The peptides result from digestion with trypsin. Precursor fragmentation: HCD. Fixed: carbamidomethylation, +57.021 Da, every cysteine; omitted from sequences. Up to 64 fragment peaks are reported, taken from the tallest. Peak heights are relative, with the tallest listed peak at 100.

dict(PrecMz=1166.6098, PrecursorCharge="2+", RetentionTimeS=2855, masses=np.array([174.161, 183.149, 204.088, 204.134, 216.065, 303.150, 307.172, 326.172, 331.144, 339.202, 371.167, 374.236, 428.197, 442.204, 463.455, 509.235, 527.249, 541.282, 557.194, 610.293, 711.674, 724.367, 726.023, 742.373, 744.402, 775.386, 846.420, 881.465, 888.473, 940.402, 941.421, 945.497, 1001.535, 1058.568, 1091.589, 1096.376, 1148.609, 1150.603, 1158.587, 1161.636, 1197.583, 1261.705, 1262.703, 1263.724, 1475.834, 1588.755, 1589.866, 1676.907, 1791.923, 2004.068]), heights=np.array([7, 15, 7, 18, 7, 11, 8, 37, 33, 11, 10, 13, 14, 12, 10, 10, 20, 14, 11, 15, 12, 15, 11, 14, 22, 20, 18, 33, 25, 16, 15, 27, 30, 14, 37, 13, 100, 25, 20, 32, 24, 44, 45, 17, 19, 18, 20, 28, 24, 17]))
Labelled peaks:
y2 +GK 204.134
y4 +AV 374.236
y7 +NQQ 744.402
y8 +H 881.465
y10 +PL 1091.589
y11 +G 1148.609
y12 +I 1261.705
y14 +TI 1475.834
y15 +N 1589.866
y16 +S 1676.907
y17 +D 1791.923
y19^2 +PL 1001.535
b3 +IGC 331.144
b4 +P 428.197
b5 +L 541.282
b9-H2O 940.402
b9-NH3 941.421
a3 303.150
int PLD 326.172
int NQQ 371.167
int NQQA 442.204
int PLDSN 527.249
y12 M+1 1262.703
Putative IDs:
1. IGCPLDSNTIIGPLHNQQAVGK (99%)
Modified residues: only the fixed ones | Elemental formula: C100H166N30O32S | Theoretical neutral mass: 2331.2005 Da | Precursor mass error: +1.9 ppm | Share of listed intensity explained: 59% | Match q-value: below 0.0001 | Neutral mass: 2331.205 Da